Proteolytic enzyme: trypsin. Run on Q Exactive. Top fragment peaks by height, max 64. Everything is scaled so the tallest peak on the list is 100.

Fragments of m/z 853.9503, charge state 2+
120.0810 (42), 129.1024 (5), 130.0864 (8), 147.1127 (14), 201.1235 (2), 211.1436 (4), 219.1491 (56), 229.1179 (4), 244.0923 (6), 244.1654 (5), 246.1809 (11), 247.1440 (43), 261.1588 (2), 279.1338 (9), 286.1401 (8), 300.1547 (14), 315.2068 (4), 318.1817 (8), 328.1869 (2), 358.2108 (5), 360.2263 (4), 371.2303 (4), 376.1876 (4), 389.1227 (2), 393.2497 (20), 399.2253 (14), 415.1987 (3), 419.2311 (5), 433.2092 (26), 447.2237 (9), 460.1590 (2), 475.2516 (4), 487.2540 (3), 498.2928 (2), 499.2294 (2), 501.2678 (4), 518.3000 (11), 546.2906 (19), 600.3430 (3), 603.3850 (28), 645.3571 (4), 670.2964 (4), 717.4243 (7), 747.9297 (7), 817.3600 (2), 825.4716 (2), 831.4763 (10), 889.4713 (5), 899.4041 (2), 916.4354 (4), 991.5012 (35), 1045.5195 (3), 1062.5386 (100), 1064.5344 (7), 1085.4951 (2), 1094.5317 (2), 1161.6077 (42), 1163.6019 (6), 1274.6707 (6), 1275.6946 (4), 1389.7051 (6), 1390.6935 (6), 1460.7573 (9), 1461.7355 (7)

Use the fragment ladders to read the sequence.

Precursor m/z 853.9503, charge 2+, neutral mass 1705.886 Da.

y-ion series, C-terminus onward, starting at 19.018 (water plus a proton):
y1 147.1127: +128.0949 = K
y2 246.1809: +99.0682 = V
y3 393.2497: +147.0688 = F
y5 603.3850: +210.1353 = a gap that may be L/I + P (this step gives no order)
y6 717.4243: +114.0393 = N
y7 831.4763: +114.0520 = N
y8 991.5012: +160.0249 = C(+57.02)
y9 1062.5386: +71.0374 = A
y10 1161.6077: +99.0691 = V
y12 1389.7051: +228.0974 = a gap that may be D + L/I, or E + V, or M + P, or N + N (this step gives no order)
y13 1460.7573: +71.0522 = A
The whole peptide (MH+) lies 246.14 above the last y ion, matching a gap that may be F + V (this step gives no order)

b series, reading in from the N-terminus, initial value a proton (1.007):
b2 247.1440: +246.1367 = a gap that may be F + V (this step gives no order)
b3 318.1817: +71.0377 = A
b4 433.2092: +115.0275 = D
b5 546.2906: +113.0814 = L/I
b6 645.3571: +99.0665 = V

Together the steps give [246.1367 Da]ADLVAC[Carbamidomethyl]NN[210.1353 Da]FVK, with each open stretch written as its mass. Each L may be isoleucine.

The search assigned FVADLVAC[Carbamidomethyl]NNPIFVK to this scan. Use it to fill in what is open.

The gap of 246.1367 is FV, calculated 246.137.
The gap of 210.1353 is PI, calculated 210.137.
Whole peptide: calculated 1705.886 Da, measured 1705.886.

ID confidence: very high
Explained peaks: 1062.54 -> y9, 219.15 -> a2, 247.14 -> b2, 120.08 -> immonium F, 1161.61 -> y10, 991.50 -> y8, 603.39 -> y5, 433.21 -> b4, 393.25 -> y3, 546.29 -> b5, 147.11 -> y1, 399.23 -> internal VADL, 300.15 -> internal ADL, 246.18 -> y2, 518.30 -> a5, 831.48 -> y7, 1460.76 -> y13, 286.14 -> internal VAD, 130.09 -> y1-17, 318.18 -> b3, 717.42 -> y6, 1389.71 -> y12, 129.10 -> y1-18, 358.21 -> internal PIF, 360.23 -> internal IFV, 229.12 -> internal DL, 211.14 -> internal PI, 645.36 -> b6, 415.20 -> b4-18, 1045.52 -> y9-17, 460.16 -> internal AC[Carbamidomethyl]NN, 261.16 -> internal IF, 389.12 -> internal C[Carbamidomethyl]NN, 201.12 -> internal DL-28, 328.19 -> internal DLV